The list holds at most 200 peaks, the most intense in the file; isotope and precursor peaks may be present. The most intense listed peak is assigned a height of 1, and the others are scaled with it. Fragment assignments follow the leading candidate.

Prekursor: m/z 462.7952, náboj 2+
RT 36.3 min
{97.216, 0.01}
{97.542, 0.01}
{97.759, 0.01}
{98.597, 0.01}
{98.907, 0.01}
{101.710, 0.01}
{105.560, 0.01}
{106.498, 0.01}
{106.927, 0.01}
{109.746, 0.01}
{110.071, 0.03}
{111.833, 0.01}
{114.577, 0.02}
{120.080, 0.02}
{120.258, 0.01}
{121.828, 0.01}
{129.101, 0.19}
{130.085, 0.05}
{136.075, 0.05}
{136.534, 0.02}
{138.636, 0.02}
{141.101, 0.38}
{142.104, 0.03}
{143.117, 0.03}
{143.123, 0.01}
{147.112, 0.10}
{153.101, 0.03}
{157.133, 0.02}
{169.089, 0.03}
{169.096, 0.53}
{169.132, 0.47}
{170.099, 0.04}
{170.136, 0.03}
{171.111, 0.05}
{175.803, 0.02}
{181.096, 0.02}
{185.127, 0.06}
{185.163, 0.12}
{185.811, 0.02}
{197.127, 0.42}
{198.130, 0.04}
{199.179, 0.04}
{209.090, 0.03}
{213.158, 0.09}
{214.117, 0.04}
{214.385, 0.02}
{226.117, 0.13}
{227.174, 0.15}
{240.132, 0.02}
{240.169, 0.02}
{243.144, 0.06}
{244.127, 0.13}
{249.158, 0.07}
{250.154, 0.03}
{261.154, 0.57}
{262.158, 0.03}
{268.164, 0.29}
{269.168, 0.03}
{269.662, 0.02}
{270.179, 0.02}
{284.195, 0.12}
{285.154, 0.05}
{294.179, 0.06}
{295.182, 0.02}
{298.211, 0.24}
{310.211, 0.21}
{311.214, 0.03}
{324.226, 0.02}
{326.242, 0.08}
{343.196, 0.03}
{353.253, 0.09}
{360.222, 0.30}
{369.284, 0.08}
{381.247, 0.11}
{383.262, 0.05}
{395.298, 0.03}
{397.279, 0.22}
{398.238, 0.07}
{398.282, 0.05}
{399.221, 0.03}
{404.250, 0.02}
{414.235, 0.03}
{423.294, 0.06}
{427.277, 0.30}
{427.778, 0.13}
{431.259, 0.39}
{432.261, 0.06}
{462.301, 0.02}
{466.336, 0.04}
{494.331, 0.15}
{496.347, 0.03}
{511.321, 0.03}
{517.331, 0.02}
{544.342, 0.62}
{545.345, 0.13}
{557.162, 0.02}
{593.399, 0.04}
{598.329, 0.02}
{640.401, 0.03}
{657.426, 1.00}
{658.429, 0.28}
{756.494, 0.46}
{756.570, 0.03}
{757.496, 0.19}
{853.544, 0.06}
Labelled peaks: 147.11 y1 +K, 261.15 y2 +N, 360.22 y3 +V, 431.26 y4 +A, 544.34 y5 +L, 657.43 y6 +I, 756.49 y7 +V, 853.54 y8 +P, 427.28 y8++, 169.10 b2 +AP, 268.16 b3 +V, 381.25 b4 +I, 494.33 b5 +L, 129.10 y1-H2O, 130.09 y1-NH3, 243.14 y2-H2O, 244.13 y2-NH3, 343.20 y3-NH3, 414.24 y4-NH3, 640.40 y6-NH3, 250.15 b3-H2O, 141.10 a2, 240.17 a3, 353.25 a4, 466.34 a5, 143.12 int AV-CO, 157.13 int LA-CO, 169.13 int PV-CO, 171.11 int AV, 185.13 int LA, 185.16 int VI-CO, 197.13 int PV, 199.18 int IL-CO, 213.16 int VI, 214.12 int VN, 227.17 int IL, 284.20 int LAV, 285.15 int AVN, 298.21 int ILA, 310.21 int PVI, 326.24 int VIL, 397.28 int VILA, 398.24 int LAVN, 423.29 int PVIL, 593.40 int PVILAV, 142.10 a2 iso1, 170.10 b2 iso1, 170.14 int PV-CO iso1, 198.13 int PV iso1, 262.16 y2 iso1, 269.17 b3 iso1, 311.21 int PVI iso1, 398.28 int VILA iso1, 427.78 y8++ iso1, 432.26 y4 iso1, 545.35 y5 iso1, 658.43 y6 iso1, 757.50 y7 iso1
ID: APVILAVNK [very high, 99%]
Chemical formula: C43H77N11O11; Mass error: -4.9 ppm; Bond coverage: 8 of 8; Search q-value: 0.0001; Order not shown by the fragments: none

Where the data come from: The digesting enzyme was trypsin. The peptide ions were fragmented by HCD; the mass spectrometer was Orbitrap Fusion Lumos.